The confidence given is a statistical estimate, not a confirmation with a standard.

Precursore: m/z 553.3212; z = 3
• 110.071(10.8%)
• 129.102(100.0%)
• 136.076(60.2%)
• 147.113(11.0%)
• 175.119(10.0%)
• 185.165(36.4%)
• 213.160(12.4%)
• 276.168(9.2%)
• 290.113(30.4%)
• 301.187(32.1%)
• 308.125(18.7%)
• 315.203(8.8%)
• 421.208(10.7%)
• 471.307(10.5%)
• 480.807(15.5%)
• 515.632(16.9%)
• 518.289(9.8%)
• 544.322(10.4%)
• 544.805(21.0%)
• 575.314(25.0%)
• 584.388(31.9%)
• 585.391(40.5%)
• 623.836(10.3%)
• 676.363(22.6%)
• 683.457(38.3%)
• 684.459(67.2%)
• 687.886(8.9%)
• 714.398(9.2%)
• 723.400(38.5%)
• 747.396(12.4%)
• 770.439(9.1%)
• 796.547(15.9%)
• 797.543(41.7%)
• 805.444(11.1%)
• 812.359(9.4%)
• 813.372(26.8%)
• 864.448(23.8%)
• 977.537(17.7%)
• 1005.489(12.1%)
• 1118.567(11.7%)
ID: VIAKKLEEATGIETR, probability 99%
PTMs: none
Explained intensity: 25%
Bond coverage: 11 of 14
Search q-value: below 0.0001
Protein: ATP-dependent 6-phosphofructokinase (pfkA, B2UL30)
Residues: 263-277
Taxon: Akkermansia muciniphila
Precursor neutral mass: 1656.942 Da
Fragment assignments:
y13^2+ 723.40
a2 185.17
y5 575.31
y6 676.36
b2 213.16
y7 747.40
y9 1005.49
y10 1118.57
y11^2+ 623.84
y1 175.12
y4 518.29
y2 276.17
y13-18^2+ 714.40
y12^2+ 687.89
Likely interfering peptide: GSYLVIRPAK (2+, m/z 552.33): y1 147.11, b3 308.13, y3 315.20, b4 421.21, y4 471.31, y5 584.39, y6 683.46

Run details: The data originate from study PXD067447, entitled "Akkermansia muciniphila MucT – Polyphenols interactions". Source species: Akkermansia muciniphila ATCC BAA-835. Proteolysis: trypsin. Peptides were fragmented with HCD and the spectra were recorded on Orbitrap Exploris 480.